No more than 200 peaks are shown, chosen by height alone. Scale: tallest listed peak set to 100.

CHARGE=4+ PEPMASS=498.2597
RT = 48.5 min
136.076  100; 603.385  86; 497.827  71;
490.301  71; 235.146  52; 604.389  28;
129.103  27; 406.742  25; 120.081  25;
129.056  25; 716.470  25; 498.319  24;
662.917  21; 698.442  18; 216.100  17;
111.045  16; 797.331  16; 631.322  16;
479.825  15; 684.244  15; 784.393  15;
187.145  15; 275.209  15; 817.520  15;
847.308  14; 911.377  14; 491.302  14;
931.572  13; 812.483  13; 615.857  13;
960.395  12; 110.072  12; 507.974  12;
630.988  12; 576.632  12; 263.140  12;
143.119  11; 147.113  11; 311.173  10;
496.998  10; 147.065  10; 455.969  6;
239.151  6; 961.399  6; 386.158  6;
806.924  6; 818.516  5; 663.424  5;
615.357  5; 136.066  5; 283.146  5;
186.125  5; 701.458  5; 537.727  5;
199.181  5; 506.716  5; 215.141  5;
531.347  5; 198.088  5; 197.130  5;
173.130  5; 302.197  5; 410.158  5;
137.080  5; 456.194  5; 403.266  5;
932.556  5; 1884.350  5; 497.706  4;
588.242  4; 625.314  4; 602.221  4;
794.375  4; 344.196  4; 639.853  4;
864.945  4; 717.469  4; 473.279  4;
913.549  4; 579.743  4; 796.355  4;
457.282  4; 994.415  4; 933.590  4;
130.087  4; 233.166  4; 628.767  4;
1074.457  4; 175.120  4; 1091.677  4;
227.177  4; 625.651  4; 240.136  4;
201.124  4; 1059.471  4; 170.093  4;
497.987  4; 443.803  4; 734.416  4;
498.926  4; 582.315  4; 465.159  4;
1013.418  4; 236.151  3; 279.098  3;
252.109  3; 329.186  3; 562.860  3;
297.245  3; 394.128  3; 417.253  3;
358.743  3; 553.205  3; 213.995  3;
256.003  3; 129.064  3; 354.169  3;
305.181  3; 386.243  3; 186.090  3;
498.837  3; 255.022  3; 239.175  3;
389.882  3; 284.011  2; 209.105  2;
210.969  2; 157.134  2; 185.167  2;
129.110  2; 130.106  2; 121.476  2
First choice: VYDDAHNMLNTLISQKK (confident, 99%)
Mods: none
Chemical formula: C86H140N24O28S
Calculated monoisotopic mass: 1988.9990 Da
Explained intensity: 52%
Bonds covered: 11 of 16
Protein: Methionine synthase (MTR, Q99707)
Taxon: Homo sapiens
Stretches of unproven order: D4-L9
Peak annotations:
110.072: imm. H
129.103: y1-H2O
130.087: y1-NH3
130.106: y1-H2O iso1
136.076: imm. Y
137.080: imm. Y iso1
147.113: y1
173.130: int. IS-CO
187.145: int. TL-CO
197.130: int. TL-H2O
198.088: int. NT-H2O
199.181: int. LI-CO
201.124: int. IS
209.105: int. AH
215.141: int. TL
216.100: int. NT
227.177: int. LI
235.146: a2
236.151: a2 iso1
252.109: int. HN
263.140: b2
275.209: y2
279.098: int. YD
302.197: y5^2
311.173: int. LNT-H2O
329.186: int. LNT
344.196: int. SQK
358.743: y6^2
386.243: y3-NH3
394.128: int. YDD
403.266: y3
457.282: y8-H2O^2
473.279: y4-NH3
490.301: y4
491.302: y4 iso1
576.632: y15^3
603.385: y5
604.389: y5 iso1
630.988: y16^3
631.322: y16^3 iso1
716.470: y6
717.469: y6 iso1
794.375: b14^2
797.331: b7-H2O
806.924: y14^2
817.520: y7
818.516: y7 iso1
913.549: y8-H2O
1059.471: b9

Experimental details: The biological material was derived from Homo sapiens. The digesting enzyme was trypsin. Fragmentation = HCD.